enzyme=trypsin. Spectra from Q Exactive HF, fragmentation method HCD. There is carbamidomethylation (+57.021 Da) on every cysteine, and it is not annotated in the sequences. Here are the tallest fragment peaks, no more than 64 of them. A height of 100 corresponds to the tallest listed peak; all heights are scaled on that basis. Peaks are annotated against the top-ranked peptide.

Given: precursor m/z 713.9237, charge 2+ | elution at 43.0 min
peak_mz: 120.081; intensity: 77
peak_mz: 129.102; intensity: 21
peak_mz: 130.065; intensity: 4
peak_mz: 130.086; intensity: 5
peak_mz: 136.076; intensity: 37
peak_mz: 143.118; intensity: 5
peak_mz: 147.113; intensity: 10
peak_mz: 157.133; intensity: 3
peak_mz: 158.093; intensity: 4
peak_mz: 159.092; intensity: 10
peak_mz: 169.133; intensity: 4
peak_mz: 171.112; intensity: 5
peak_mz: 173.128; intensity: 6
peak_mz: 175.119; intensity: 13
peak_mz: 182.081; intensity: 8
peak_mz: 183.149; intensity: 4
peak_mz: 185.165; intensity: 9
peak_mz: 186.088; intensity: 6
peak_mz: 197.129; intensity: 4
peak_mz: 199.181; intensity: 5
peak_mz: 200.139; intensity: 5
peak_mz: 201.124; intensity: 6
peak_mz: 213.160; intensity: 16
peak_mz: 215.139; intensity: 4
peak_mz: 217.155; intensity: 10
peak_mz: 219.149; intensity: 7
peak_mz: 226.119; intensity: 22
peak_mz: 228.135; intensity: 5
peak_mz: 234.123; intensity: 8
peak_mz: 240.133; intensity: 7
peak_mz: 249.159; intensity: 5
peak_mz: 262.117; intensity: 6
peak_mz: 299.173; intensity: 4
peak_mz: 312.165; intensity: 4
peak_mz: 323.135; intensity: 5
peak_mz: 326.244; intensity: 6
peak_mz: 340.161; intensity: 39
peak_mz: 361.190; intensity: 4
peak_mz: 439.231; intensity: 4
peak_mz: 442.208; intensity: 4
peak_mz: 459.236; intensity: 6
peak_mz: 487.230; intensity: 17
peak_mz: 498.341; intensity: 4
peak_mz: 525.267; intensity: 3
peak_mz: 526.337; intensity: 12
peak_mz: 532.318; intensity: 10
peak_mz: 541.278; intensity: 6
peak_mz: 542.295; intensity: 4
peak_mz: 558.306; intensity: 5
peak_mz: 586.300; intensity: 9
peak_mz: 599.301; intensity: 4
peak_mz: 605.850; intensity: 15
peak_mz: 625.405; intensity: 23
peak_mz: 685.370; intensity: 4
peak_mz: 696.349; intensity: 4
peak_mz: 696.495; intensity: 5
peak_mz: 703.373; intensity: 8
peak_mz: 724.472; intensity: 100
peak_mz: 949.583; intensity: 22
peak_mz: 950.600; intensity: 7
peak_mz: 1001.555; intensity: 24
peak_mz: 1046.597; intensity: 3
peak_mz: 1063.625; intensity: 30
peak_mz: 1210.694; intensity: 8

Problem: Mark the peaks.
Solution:
ion	m/z
immonium F	120.081
GQ-CO internal	158.093
VP-CO internal	169.133
LV-CO internal	185.165
GQ internal	186.088
VP internal	197.129
LV internal	213.160
y2	217.155
PQ internal	226.119
NF-CO internal	234.123
NF internal	262.117
GQL internal	299.173
PQN internal	340.161
NFV internal	361.190
VPQN internal	439.231
PQNF internal	487.230
a5	498.341
b5	526.337
b10²⁺	532.318
PQNFV internal	586.300
b11²⁺	605.850
b6	625.405
y6	703.373
b7	724.472
b9	949.583
b10-NH3	1046.597
b10	1063.625
b11	1210.694

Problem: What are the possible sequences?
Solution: KGQLVVVPQNFVV
Assignment confidence: almost certain
Close rivals: none

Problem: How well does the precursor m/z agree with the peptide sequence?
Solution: The mass error is -1.1 ppm, as the calculated m/z is 713.9245.

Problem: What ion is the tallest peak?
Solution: For m/z 724.472, the assignment is b7: the first 7 residues (KGQLVVV), charge 1+.

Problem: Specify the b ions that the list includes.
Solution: b5, b6, b7, b9, b10 and b11.

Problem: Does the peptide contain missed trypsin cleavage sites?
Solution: 1; cleavage was missed after K1.